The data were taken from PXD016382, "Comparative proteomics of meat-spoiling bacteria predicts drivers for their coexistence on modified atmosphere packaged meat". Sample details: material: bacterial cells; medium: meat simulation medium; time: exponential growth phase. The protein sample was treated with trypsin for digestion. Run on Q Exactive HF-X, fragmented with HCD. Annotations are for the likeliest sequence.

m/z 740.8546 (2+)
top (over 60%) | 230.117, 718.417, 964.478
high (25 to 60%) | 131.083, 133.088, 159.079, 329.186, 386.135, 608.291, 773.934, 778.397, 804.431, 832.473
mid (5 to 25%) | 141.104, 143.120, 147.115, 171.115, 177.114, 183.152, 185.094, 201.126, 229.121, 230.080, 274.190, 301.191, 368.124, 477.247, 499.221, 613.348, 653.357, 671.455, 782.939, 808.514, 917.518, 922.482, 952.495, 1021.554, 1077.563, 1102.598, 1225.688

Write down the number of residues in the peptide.
The peptide is 13 residues long.

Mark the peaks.
477.25 = y4; 608.29 = y5 +M; 778.40 = y7 +GI; 964.48 = y8 +W; 1077.56 = y9 +I; 230.08 = b2 +DN; 386.14 = b4-H2O; 499.22 = b5-H2O

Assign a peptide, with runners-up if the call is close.
DNSSIWGIMTSNR, high

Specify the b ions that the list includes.
b2.

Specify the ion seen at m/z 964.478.
For m/z 964.478, the assignment is y8: the last 8 residues (WGIMTSNR), charge 1+.

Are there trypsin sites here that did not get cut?
The peptide contains none.

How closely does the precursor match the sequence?
Using the theoretical m/z of 740.8461, one obtains an error of +11.5 ppm.